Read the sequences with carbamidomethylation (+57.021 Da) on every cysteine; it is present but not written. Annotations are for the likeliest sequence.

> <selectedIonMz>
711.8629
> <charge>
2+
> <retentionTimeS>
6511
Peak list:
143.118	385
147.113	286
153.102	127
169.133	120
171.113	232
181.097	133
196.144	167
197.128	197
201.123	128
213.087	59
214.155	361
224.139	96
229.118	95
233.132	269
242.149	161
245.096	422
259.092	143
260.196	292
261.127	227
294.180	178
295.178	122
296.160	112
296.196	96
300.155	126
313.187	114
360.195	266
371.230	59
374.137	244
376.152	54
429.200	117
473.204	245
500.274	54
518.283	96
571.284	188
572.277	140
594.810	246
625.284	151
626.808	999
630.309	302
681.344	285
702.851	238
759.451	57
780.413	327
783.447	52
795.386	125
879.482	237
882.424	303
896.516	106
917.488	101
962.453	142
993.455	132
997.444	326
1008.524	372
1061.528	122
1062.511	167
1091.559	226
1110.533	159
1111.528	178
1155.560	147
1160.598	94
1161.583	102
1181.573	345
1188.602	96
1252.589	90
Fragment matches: 147.113 = y1 +K, 294.180 = y2 +F, 625.284 = y5 +SED, 795.386 = y7 +GL, 882.424 = y8 +S, 997.444 = y9 +D, 1110.533 = y10 +L, 1181.573 = y11 +A, 242.149 = b2 +QI, 313.187 = b3 +A, 224.139 = b2-H2O, 295.178 = b3-H2O, 296.160 = b3-NH3, 780.413 = b8-H2O, 1111.528 = b11-H2O, 214.155 = a2, 702.851 = precursor-H2O^2, 300.155 = internal ALD
Top hit: QIALDSGLSEDFK (prob. 95%)
PTMs: none | Theoretical neutral mass: 1421.7038 Da | Precursor mass error: +5.2 ppm | Protein match: YdhG-like domain-containing protein (ydeI, Q6MNN3) | Position in protein: 27-39 | Species: Bdellovibrio bacteriovorus | Observed mass: 1421.711 Da | Order taken from the database: Q1-I2, G7-L8, S9-D11
Probable co-eluting peptide: GLPM(ox)EVVYEELK/2 at m/z 711.86, with 171.113 = b2, 260.196 = y2, 518.283 = y4, 681.344 = y5, 879.482 = y7, 1008.524 = y8, 1155.560 = y9

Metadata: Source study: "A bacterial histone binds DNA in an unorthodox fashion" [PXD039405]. Sample details: organism: Bdellovibrio bacteriovorus; material: cells; extract: whole cell extract; method: Q Exactive, HCD, 120 min gradient. Protein digestion was performed with trypsin. Method used for fragmentation: HCD.